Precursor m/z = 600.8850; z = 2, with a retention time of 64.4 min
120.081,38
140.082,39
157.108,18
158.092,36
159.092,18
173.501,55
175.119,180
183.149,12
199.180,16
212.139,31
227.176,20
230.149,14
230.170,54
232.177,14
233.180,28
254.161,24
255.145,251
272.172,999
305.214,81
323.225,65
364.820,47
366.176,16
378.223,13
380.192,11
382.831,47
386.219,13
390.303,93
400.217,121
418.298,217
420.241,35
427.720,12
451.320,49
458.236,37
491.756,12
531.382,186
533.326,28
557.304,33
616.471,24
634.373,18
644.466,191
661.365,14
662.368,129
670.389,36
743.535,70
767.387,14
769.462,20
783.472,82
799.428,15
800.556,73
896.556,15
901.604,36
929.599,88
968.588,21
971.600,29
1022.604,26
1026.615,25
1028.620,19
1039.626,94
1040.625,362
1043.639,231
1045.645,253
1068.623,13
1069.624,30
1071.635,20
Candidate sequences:
  (tmtpro)-ILLVGEPR (prob. 99%)
Modified residues: a TMTpro tag on the N-terminus | Error: -0.7 ppm | Backbone bonds with an ion: 7 of 7 | Observed mass: 1199.755 Da
Annotated peaks:
y(1)-H2O: 157.11
y(1)-NH3: 158.09
y(1): 175.12
internal LL-CO: 199.18
internal LL: 227.18
y(2)-H2O: 254.16
y(2)-NH3: 255.15
y(2): 272.17
tag ion: 305.21
a(1): 390.30
b(1): 418.30
y(4): 458.24
b(2): 531.38
y(5): 557.30
a(3): 616.47
b(3): 644.47
y(6): 670.39
b(4): 743.54
y(7): 783.47
b(5): 800.56
a(6): 901.60
b(6): 929.60

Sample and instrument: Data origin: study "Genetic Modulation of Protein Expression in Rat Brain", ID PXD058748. The sample was prepared from Rattus norvegicus. Digestion enzyme: trypsin. MS2 spectra: HCD, acquired on Orbitrap Fusion.